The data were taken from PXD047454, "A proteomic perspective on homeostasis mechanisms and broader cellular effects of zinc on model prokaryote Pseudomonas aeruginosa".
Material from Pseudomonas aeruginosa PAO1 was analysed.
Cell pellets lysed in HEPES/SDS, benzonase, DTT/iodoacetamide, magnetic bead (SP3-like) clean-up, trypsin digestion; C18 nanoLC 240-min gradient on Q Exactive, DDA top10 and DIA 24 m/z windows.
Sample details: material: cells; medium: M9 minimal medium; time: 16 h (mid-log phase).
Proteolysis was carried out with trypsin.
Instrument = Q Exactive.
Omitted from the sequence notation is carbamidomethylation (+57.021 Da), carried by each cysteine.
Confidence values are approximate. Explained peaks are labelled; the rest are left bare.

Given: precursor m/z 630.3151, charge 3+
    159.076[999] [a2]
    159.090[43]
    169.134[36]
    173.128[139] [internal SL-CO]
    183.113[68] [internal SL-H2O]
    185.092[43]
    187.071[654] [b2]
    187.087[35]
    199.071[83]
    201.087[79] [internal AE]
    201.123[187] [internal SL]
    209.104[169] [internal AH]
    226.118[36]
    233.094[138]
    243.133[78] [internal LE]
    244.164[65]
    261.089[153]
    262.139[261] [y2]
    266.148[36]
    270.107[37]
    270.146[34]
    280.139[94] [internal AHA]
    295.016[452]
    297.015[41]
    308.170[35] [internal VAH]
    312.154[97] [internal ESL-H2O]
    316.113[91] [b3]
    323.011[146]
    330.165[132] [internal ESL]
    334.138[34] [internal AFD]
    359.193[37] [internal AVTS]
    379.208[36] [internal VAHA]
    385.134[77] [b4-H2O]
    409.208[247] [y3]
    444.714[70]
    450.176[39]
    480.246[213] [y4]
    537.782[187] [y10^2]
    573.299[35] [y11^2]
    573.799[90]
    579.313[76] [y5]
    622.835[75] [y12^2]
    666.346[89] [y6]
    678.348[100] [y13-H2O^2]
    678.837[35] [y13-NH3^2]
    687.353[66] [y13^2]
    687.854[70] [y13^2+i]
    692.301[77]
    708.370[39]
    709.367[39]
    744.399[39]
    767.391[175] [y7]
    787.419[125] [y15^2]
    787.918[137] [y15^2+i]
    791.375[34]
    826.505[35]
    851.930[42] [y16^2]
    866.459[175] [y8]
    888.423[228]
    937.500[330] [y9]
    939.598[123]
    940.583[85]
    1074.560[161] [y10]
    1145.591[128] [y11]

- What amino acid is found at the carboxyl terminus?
  Lysine (K)

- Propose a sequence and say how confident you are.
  {"DAESLEVAHAVTSVAFDK": 0.99}